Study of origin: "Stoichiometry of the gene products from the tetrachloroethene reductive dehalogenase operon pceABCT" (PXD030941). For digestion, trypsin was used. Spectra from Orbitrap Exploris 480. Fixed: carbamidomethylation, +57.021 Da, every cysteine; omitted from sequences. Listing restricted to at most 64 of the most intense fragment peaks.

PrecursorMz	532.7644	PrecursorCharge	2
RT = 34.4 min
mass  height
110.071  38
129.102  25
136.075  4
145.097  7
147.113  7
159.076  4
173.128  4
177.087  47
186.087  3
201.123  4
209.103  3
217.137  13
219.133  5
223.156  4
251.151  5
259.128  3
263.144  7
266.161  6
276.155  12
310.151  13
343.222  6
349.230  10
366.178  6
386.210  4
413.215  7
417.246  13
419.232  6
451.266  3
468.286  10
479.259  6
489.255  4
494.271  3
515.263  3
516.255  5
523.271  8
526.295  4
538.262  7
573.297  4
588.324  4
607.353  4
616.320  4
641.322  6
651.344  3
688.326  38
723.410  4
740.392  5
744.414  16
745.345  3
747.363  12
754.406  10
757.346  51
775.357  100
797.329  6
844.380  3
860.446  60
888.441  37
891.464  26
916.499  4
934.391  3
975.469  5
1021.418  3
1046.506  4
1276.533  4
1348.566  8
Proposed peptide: IRESSDSISA
Confidence: firm
Next best: n/a
Mods: none; Chemical formula: C42H73N13O19; Error: -0.3 ppm; Intensity explained: 48%; Cleavages seen: 5 of 9; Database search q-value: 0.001; Measured neutral mass: 1063.514 Da; Residues the ladder does not order: I1-S5
Explained peaks: 775.357 -> b7, 860.446 -> a8, 757.346 -> b7-H2O, 177.087 -> y2, 688.326 -> b6, 888.441 -> b8, 747.363 -> a7, 975.469 -> b9, 159.076 -> y2-H2O, 573.297 -> b5